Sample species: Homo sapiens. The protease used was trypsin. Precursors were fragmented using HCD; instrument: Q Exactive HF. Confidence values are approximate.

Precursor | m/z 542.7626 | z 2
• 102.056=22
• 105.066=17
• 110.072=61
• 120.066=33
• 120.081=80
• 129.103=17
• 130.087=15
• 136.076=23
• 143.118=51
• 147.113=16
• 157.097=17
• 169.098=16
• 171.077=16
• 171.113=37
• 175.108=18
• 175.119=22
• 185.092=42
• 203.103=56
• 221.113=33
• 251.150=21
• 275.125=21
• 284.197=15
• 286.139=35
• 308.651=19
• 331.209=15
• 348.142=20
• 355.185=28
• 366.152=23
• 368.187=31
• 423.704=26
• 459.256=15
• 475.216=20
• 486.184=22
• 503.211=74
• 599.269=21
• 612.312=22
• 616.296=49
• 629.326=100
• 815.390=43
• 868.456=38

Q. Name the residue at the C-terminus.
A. T, that is, threonine.

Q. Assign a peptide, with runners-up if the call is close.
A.
1. NNHHLFTTT: very high, 99%

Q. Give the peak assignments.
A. y(1) = 120.066, y(2) = 221.113, b(3) = 366.152, b(4) = 503.211, b(5) = 616.296, b(5)++ = 308.651, y(1)-H2O = 102.056, y(2)-H2O = 203.103, b(3)-H2O = 348.142, b(4)-NH3 = 486.184, b(5)-NH3 = 599.269, b(7)-H2O++ = 423.704, a(4) = 475.216, int. HL = 251.150, int. HH = 275.125, imm H = 110.072, imm F = 120.081

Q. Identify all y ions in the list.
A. y1 and y2.

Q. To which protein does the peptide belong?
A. Tight junction protein 1 (TJP1, Q07157), residues 764 to 772.

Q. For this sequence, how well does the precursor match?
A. Theoretical m/z 542.7622; mass error +0.8 ppm.